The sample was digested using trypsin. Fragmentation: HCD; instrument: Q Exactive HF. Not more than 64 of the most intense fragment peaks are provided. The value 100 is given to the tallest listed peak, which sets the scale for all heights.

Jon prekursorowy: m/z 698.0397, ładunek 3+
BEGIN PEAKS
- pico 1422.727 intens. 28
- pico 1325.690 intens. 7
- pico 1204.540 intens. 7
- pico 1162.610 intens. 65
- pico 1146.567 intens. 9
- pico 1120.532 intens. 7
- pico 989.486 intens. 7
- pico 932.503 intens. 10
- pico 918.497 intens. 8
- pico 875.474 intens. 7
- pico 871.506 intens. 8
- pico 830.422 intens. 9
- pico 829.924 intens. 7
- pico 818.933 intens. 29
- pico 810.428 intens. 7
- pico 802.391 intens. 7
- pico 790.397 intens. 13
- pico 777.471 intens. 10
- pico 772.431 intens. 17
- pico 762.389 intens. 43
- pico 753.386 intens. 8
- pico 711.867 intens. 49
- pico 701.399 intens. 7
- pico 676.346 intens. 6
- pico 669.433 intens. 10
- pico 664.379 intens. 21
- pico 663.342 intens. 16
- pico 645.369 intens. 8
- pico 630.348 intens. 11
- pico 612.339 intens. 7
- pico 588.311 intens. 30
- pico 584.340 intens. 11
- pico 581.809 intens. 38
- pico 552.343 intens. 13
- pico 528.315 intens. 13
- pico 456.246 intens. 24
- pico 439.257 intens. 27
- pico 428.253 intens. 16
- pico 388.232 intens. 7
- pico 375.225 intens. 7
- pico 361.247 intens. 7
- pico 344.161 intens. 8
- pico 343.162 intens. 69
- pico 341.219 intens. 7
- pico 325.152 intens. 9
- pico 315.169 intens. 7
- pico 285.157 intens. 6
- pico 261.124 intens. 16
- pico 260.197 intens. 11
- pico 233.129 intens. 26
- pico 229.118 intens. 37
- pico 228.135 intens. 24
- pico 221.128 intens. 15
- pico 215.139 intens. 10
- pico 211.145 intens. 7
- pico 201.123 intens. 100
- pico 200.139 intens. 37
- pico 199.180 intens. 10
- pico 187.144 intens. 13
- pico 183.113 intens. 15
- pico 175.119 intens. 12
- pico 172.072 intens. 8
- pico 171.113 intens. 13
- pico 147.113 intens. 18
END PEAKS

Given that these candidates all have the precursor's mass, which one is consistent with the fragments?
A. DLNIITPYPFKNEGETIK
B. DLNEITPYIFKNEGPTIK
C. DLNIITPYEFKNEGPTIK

Choose A, DLNIITPYPFKNEGETIK. Looking at matched b and y ions, we get 19 for A, 7 for B and 16 for C.

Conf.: 99%
Matched peaks:
y1 147.113
internal IT-28 187.144
internal LN-28 200.139
a2 201.123
internal IT 215.139
internal LN 228.135
b2 229.118
internal PY-28 233.129
y2 260.197
internal PY 261.124
a3 315.169
b3-18 325.152
internal LNI 341.219
b3 343.162
y3 361.247
a4 428.253
b4 456.246
y10^2+ 581.809
y11^2+ 663.342
y6 676.346
y12^2+ 711.867
y13-18^2+ 753.386
y13^2+ 762.389
y7 790.397
y14-17^2+ 810.428
y14^2+ 818.933
y15^2+ 875.474
y8 918.497
y16^2+ 932.503
y10 1162.610
y11 1325.690
y12 1422.727